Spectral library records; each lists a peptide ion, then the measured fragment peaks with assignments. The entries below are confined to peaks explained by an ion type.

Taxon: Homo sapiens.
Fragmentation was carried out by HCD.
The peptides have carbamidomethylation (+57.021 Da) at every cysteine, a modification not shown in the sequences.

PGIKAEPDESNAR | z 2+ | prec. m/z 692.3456
• 127.087 Th, 31 a(2)
• 155.082 Th, 492 b(2)
• 175.119 Th, 104 y(1)
• 240.170 Th, 90 a(3)
• 242.186 Th, 72 int IK
• 268.165 Th, 266 b(3)
• 329.181 Th, 45 int KAE
• 396.260 Th, 143 b(4)
• 439.302 Th, 31 a(5)
• 447.230 Th, 105 y(4)
• 449.286 Th, 183 b(5)-H2O
• 467.297 Th, 115 b(5)
• 558.767 Th, 279 y(10)^2
• 568.344 Th, 40 a(6)
• 576.273 Th, 299 y(5)
• 596.340 Th, 161 b(6)
• 615.308 Th, 33 y(11)^2
• 643.820 Th, 75 y(12)^2
• 683.339 Th, 51 p-H2O^2
• 771.326 Th, 37 y(7)-NH3
• 788.353 Th, 999 y(7)
• 899.382 Th, 54 y(8)-H2O
• 917.395 Th, 431 y(8)
• 988.432 Th, 907 y(9)
• 1116.527 Th, 281 y(10)
• 1229.604 Th, 27 y(11)
• 1286.634 Th, 50 y(12)
Est. probability: 0.99

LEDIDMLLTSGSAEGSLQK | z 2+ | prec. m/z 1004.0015
• 129.103 Th, 76 y(1)-H2O
• 130.087 Th, 62 y(1)-NH3
• 147.113 Th, 98 y(1)
• 201.124 Th, 82 int SL
• 243.134 Th, 85 b(2)
• 247.074 Th, 65 int DM
• 258.145 Th, 55 y(2)-NH3
• 275.170 Th, 66 y(2)
• 358.162 Th, 283 b(3)
• 360.159 Th, 167 int IDM
• 388.254 Th, 90 y(3)
• 471.246 Th, 82 b(4)
• 473.243 Th, 80 y(10)-H2O^2
• 475.288 Th, 65 y(4)
• 532.310 Th, 373 y(5)
• 661.352 Th, 231 y(6)
• 699.302 Th, 165 b(6)-H2O
• 717.313 Th, 268 b(6)
• 732.390 Th, 185 y(7)
• 819.418 Th, 307 y(8)
• 830.394 Th, 478 b(7)
• 876.444 Th, 700 y(9)
• 943.474 Th, 234 b(8)
• 963.477 Th, 797 y(10)
• 1026.523 Th, 145 b(9)-H2O
• 1064.523 Th, 999 y(11)
• 1177.602 Th, 813 y(12)
• 1290.695 Th, 258 y(13)
• 1421.719 Th, 71 y(14)
Est. probability: 0.99

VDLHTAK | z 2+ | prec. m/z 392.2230
• 110.072 Th, 157 imm(H)
• 129.103 Th, 143 y(1)-H2O
• 130.087 Th, 114 y(1)-NH3
• 147.113 Th, 162 y(1)
• 187.109 Th, 222 a(2)
• 201.124 Th, 49 y(2)-NH3
• 215.104 Th, 236 b(2)
• 218.151 Th, 45 y(2)
• 228.632 Th, 69 y(4)^2
• 239.115 Th, 134 int HT
• 251.151 Th, 152 int LH
• 276.170 Th, 44 y(5)-H2O^2
• 285.175 Th, 218 y(5)^2
• 310.153 Th, 48 int HTA
• 319.199 Th, 307 y(3)
• 342.688 Th, 186 y(6)^2
• 352.200 Th, 91 int LHT
• 366.179 Th, 226 int DLH
• 383.217 Th, 64 p-H2O^2
• 423.238 Th, 44 int LHTA
• 438.249 Th, 176 y(4)-H2O
• 456.258 Th, 356 y(4)
• 467.227 Th, 164 int DLHT
• 551.333 Th, 110 y(5)-H2O
• 569.343 Th, 455 y(5)
• 666.358 Th, 166 y(6)-H2O
• 684.370 Th, 999 y(6)
Est. probability: 0.99

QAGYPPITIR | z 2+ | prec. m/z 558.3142
• 136.076 Th, 443 imm(Y)
• 172.108 Th, 103 a(2)
• 175.119 Th, 74 y(1)
• 182.092 Th, 162 b(2)-H2O
• 183.076 Th, 52 b(2)-NH3
• 200.103 Th, 143 b(2)
• 239.114 Th, 81 b(3)-H2O
• 240.097 Th, 21 b(3)-NH3
• 257.124 Th, 105 b(3)
• 300.196 Th, 57 y(5)^2
• 308.198 Th, 26 int PPI
• 348.723 Th, 315 y(6)^2
• 389.251 Th, 44 y(3)
• 392.192 Th, 60 a(4)
• 402.177 Th, 134 b(4)-H2O
• 420.188 Th, 31 b(4)
• 502.337 Th, 18 y(4)
• 549.308 Th, 292 p-H2O^2
• 599.387 Th, 203 y(5)
• 678.430 Th, 23 y(6)-H2O
• 679.413 Th, 47 y(6)-NH3
• 696.439 Th, 999 y(6)
• 859.503 Th, 31 y(7)
• 916.524 Th, 240 y(8)
• 987.559 Th, 38 y(9)
Est. probability: 0.99